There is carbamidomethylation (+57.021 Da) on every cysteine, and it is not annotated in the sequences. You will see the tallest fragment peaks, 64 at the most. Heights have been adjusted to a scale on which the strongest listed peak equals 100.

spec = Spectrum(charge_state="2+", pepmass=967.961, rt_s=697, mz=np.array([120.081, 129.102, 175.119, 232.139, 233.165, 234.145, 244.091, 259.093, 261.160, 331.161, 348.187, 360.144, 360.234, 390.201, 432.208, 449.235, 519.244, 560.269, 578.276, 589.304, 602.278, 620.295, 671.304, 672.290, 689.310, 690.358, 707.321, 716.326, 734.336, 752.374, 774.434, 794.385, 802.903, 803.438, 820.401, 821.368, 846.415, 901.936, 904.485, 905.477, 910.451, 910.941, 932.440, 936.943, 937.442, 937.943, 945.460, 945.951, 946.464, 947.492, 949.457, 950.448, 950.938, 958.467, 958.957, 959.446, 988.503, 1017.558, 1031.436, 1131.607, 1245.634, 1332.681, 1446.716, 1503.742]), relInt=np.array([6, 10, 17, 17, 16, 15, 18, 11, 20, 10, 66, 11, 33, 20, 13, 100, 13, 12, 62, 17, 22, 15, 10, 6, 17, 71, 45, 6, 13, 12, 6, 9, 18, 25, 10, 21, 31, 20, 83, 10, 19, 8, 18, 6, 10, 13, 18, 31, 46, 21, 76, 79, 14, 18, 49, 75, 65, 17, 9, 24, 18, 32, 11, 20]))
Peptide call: DQSTGNSNNITITNDKGR 0.99
Molecular formula: C75H127N27O33 | Intensity explained: 40% | Order not fixed by the main ion series: N14-D15
Interpreted peaks:
mz,ion
175.119,y1
232.139,y2
244.091,b2
360.234,y3
589.304,y5
690.358,y6
752.374,y14^2+
794.385,y15-NH3^2+
802.903,y15^2+
803.438,y7
846.415,y16^2+
901.936,y17-NH3^2+
904.485,y8
910.451,y17^2+
958.957,prec-H2O^2+
959.446,prec-NH3^2+
1017.558,y9
1031.436,b10
1131.607,y10
1245.634,y11
1332.681,y12
1446.716,y13
1503.742,y14

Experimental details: Cleaved with trypsin. Fragmented by HCD.